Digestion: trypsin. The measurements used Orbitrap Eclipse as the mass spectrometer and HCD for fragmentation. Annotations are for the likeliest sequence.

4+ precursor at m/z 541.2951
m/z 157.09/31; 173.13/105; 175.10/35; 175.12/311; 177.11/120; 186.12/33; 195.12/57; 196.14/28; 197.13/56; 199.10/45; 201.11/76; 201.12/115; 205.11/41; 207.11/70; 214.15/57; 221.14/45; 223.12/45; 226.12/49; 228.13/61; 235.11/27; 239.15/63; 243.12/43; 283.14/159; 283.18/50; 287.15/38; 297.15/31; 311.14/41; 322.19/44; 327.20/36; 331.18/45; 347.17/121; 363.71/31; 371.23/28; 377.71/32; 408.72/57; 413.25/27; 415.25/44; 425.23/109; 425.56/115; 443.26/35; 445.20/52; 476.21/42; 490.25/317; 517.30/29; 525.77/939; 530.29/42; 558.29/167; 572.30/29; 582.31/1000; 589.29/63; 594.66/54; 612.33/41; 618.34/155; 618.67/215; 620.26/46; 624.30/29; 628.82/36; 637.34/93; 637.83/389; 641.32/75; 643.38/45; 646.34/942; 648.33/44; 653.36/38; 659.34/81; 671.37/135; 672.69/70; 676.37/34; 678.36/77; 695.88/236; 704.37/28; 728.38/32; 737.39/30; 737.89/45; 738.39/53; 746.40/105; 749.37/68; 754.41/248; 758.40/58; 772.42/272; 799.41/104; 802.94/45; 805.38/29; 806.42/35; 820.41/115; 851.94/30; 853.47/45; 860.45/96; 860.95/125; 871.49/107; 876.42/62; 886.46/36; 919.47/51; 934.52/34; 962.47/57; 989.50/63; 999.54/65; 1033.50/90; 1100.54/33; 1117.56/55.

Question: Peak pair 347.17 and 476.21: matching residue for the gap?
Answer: Observed difference: 129.04. Matching residue: glutamate (E). Residue mass: 129.04.

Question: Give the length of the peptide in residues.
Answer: 19 residues in total.

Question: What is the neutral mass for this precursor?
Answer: 2161.151 Da, the result of (m/z minus 1.00728) times 4.

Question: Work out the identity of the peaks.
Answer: {"a2": 173.13, "y1": 175.12, "b2": 201.12, "internal AY-CO": 207.11, "internal VQ": 228.13, "internal AY": 235.11, "b3-H2O": 297.15, "y3": 347.17, "b7-H2O(2+)": 377.71, "y7(2+)": 408.72, "b4": 443.26, "internal SNKD": 445.20, "y4": 476.21, "y8(2+)": 490.25, "y9(2+)": 525.77, "a5": 530.29, "b5": 558.29, "y10(2+)": 582.31, "y5": 589.29, "y11-H2O(2+)": 637.34, "y11-NH3(2+)": 637.83, "a6": 643.38, "y11(2+)": 646.34, "b6-H2O": 653.36, "b6": 671.37, "y12(2+)": 695.88, "y13-H2O(2+)": 737.39, "y13-NH3(2+)": 737.89, "y13-NH3(2+) M+1": 738.39, "y13(2+)": 746.40, "b7-H2O": 754.41, "b7": 772.42, "y7-NH3": 799.41, "y14(2+)": 802.94, "y15-NH3(2+)": 851.94, "b8-H2O": 853.47, "y15(2+)": 860.45, "y15(2+) M+1": 860.95, "b8": 871.49, "y8-NH3": 962.47, "b9": 999.54, "y9-NH3": 1033.50}

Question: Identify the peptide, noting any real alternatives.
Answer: LSNKDITVQIAYARIEGDR
Match probability: 99%